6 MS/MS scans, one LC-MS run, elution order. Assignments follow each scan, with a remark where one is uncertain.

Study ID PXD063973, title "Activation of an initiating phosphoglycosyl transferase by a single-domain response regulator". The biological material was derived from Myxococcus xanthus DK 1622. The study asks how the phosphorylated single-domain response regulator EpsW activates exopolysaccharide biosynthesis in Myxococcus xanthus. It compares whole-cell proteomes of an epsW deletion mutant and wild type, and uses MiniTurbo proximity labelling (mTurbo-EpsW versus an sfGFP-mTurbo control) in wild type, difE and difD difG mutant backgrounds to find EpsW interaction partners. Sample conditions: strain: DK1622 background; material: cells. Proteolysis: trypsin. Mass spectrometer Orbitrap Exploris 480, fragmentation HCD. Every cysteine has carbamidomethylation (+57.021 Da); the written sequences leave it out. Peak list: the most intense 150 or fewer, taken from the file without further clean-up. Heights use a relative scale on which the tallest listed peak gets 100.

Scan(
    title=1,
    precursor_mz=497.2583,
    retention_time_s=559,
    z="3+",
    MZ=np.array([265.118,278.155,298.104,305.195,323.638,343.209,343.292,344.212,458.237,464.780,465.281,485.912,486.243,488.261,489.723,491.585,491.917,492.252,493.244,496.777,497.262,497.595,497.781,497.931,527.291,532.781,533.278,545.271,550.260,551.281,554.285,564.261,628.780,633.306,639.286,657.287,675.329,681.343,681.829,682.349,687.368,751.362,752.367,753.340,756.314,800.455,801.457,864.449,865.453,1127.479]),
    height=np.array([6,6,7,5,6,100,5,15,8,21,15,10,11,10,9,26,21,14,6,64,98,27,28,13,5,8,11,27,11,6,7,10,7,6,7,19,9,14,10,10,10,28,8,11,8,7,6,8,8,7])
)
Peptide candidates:
1) KIRNPQTNEMMK: 0.80
2) anything else: 0.20
Matched peaks: 278.155 [y2], 305.195 [b5 2+], 489.723 [y8 2+], 491.585 [precursor-NH3 3+], 491.917 [precursor-NH3 3+ isotope], 492.252 [precursor-NH3 3+ 2nd isotope], 497.262 [precursor 3+], 497.595 [precursor 3+ isotope], 497.931 [precursor 3+ 2nd isotope], 532.781 [b9-NH3 2+], 681.343 [y11 2+], 753.340 [y6]

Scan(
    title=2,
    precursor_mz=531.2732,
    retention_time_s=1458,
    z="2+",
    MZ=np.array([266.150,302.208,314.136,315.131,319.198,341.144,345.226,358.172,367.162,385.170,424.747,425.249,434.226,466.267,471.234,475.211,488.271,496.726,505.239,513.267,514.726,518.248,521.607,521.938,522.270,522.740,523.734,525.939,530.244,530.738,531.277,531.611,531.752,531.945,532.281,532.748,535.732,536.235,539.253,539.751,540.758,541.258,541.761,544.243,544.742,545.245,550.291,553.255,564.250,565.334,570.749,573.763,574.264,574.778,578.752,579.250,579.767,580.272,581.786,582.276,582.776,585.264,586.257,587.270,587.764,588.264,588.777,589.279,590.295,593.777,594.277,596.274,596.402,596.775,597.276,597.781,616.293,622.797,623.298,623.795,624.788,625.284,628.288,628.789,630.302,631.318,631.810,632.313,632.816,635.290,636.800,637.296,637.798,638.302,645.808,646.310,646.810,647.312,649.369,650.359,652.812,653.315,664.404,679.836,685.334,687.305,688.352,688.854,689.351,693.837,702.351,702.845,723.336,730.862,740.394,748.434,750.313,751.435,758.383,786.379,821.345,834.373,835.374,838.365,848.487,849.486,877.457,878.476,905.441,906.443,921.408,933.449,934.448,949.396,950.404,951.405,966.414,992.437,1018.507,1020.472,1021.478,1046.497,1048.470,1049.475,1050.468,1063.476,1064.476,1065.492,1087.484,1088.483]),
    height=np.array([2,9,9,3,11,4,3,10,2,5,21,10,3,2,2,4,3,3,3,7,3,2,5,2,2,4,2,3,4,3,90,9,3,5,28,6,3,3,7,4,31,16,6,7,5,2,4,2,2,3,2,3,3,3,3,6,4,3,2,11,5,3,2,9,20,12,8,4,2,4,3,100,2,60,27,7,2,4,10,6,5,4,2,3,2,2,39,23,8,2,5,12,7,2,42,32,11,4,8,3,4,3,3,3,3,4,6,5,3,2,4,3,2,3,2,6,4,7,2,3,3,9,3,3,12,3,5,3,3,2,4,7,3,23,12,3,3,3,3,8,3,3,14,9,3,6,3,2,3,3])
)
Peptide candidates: no confident match
Seems to contain ions of: ITPSVVAFTK, 2+, precursor 531.81. Ions: 466.267 [y4], 565.334 [y5], 664.404 [y6], 751.435 [y7], 848.487 [y8]

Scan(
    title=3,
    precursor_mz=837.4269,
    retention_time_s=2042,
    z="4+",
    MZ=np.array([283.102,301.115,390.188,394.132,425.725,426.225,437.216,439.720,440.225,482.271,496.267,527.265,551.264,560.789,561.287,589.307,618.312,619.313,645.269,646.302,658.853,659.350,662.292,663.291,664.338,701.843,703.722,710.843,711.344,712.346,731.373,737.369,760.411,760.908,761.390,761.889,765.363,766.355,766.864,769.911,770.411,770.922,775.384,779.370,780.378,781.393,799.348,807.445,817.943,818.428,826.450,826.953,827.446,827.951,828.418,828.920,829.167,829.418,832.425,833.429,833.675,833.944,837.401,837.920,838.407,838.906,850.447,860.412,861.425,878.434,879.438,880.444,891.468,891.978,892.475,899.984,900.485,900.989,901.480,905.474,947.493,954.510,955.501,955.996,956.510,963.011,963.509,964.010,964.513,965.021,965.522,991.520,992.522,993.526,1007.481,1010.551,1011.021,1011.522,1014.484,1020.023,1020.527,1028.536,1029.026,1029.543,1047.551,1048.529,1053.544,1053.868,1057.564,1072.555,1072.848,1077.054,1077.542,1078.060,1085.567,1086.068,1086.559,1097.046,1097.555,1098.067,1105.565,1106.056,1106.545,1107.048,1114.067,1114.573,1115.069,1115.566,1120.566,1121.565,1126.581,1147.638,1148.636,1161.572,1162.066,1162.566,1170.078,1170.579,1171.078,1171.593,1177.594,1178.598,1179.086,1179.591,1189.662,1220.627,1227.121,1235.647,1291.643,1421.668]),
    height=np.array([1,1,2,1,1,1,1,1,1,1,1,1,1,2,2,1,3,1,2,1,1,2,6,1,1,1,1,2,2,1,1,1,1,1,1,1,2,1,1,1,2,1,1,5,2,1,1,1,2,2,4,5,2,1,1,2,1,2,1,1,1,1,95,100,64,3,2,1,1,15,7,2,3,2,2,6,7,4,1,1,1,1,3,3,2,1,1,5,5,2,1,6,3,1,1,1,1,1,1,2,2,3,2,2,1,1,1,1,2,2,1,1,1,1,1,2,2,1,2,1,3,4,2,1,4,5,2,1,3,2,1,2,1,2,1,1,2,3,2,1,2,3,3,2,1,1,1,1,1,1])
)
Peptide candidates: unknown

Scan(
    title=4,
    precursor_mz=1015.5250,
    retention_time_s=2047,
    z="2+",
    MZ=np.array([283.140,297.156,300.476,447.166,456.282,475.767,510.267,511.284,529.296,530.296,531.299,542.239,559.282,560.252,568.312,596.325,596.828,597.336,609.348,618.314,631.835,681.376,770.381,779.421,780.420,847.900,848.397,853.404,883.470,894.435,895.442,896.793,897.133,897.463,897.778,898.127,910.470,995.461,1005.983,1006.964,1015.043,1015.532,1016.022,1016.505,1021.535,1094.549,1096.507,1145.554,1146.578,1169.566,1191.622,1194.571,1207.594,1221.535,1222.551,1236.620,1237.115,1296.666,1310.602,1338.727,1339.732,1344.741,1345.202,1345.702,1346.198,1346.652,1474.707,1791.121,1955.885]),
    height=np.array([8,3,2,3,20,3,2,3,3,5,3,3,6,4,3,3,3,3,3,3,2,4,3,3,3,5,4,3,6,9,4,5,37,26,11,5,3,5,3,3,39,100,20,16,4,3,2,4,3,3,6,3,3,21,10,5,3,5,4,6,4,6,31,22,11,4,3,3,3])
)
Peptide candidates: unknown

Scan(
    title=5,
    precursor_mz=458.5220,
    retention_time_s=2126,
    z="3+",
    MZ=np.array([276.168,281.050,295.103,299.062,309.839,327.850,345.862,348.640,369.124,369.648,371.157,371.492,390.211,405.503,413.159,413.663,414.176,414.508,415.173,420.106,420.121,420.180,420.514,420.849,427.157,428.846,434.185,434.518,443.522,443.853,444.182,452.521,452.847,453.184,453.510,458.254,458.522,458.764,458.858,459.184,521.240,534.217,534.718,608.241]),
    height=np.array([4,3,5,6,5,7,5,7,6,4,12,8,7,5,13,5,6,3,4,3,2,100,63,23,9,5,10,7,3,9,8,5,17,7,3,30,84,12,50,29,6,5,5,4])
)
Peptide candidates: no peptide assigned

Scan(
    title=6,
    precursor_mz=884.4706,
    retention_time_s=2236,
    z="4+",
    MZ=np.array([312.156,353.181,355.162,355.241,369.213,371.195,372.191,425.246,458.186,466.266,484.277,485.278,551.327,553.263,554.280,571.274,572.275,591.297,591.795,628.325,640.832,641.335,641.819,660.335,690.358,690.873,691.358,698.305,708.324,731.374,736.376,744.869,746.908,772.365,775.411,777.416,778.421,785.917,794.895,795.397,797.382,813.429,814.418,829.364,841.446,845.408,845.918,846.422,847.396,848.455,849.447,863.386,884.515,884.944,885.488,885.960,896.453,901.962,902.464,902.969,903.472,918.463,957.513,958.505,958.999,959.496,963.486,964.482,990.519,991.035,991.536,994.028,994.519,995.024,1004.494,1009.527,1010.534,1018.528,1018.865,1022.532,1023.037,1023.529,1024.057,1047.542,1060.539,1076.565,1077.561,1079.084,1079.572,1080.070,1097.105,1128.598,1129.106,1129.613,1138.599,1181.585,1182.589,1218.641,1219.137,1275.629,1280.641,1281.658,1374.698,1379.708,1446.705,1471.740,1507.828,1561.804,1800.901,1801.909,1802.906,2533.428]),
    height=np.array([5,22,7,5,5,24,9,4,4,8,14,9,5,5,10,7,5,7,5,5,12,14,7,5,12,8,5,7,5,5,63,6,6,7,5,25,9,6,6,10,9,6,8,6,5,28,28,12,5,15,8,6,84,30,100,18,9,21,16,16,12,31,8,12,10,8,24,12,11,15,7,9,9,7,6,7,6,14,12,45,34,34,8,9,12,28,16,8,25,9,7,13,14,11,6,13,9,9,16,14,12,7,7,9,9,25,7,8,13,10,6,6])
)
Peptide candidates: unknown